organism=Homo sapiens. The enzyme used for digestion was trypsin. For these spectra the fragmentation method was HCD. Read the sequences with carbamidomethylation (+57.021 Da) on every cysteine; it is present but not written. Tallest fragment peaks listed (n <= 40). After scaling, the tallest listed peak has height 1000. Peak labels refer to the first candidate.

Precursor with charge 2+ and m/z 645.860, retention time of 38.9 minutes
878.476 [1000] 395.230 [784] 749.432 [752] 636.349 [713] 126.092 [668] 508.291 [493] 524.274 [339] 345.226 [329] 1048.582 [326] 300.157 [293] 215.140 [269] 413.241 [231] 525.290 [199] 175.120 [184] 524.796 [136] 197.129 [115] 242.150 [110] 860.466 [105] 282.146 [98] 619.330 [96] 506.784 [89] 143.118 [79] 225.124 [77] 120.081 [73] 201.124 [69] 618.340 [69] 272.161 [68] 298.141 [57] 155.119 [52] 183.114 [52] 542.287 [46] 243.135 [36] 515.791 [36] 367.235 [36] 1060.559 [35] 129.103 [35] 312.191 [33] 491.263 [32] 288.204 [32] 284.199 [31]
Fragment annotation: 175.120 = y1 +R, 288.204 = y2 +I, 345.226 = y3 +G, 508.291 = y4 +Y, 636.349 = y5 +Q, 749.432 = y6 +I, 878.476 = y7 +E, 1048.582 = y8 +K[Acetyl], 524.796 = y8^2, 243.135 = b2 +EL, 413.241 = b3 +K[Acetyl], 542.287 = b4 +E, 491.263 = y4-NH3, 619.330 = y5-NH3, 860.466 = y7-H2O, 515.791 = y8-H2O^2, 225.124 = b2-H2O, 395.230 = b3-H2O, 524.274 = b4-H2O, 215.140 = a2, 242.150 = internal-IQ, 272.161 = internal-K[Acetyl]E-CO, 282.146 = internal-K[Acetyl]E-H2O, 284.199 = internal-LK[Acetyl], 300.157 = internal-K[Acetyl]E, 126.092 = immonium K(ac)-NH3, 143.118 = immonium K(ac)
Possible identities:
* ELK[Acetyl]EIQYGIR (confidence 99%)
Cleavages seen: 8 of 9
Protein: Branched-chain-amino-acid aminotransferase, mitochondrial (BCAT2, O15382)
Protein positions: 375-384
Measured neutral mass: 1289.705 Da
Residues whose order the peaks leave open: E1-L2